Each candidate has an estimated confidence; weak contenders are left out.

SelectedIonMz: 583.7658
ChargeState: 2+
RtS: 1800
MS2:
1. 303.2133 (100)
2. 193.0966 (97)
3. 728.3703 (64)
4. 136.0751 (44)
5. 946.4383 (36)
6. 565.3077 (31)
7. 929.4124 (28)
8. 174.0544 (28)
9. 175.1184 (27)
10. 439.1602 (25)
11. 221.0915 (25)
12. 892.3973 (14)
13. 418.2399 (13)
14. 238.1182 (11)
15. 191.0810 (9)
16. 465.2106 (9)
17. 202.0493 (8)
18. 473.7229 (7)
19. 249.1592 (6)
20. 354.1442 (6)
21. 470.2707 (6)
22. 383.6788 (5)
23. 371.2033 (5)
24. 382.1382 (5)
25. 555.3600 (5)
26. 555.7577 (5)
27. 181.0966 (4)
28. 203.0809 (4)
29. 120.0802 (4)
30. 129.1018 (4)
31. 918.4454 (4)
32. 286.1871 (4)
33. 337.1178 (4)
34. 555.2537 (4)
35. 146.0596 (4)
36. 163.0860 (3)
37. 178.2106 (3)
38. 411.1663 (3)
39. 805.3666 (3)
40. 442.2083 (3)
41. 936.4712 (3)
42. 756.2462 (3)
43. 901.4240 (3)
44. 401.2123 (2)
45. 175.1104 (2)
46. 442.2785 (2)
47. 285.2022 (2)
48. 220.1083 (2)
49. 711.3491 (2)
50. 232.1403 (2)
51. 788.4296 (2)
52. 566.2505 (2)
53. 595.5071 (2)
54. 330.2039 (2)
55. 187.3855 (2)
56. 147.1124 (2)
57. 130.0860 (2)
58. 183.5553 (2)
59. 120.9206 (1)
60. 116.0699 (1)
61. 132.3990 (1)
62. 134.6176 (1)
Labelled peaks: 120.0802 -> immonium F, 136.0751 -> immonium Y, 175.1184 -> y1, 193.0966 -> a2, 203.0809 -> b2-H2O, 221.0915 -> b2, 285.2022 -> y2-H2O, 286.1871 -> y2-NH3, 303.2133 -> y2, 354.1442 -> int(YW(+31.99)-CO), 382.1382 -> int(YW(+31.99)), 401.2123 -> y3-NH3, 411.1663 -> a3, 418.2399 -> y3, 439.1602 -> b3, 465.2106 -> y6-NH3++, 473.7229 -> y6++, 555.2537 -> y7++, 555.7577 -> y7++ 13C, 565.3077 -> y4, 711.3491 -> y5-NH3, 728.3703 -> y5, 929.4124 -> y6-NH3, 946.4383 -> y6
Assignment: GYW(+31.99)YFDKR 0.90
Elemental formula: C56H71N13O15
Monoisotopic mass: 1165.5193 Da
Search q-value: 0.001
Precursor neutral mass: 1165.517 Da
Residues whose order the peaks leave open: none

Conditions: Origin (species): Flavobacterium johnsoniae UW101. The protein sample was treated with trypsin for digestion. MS instrument: Orbitrap Fusion Lumos.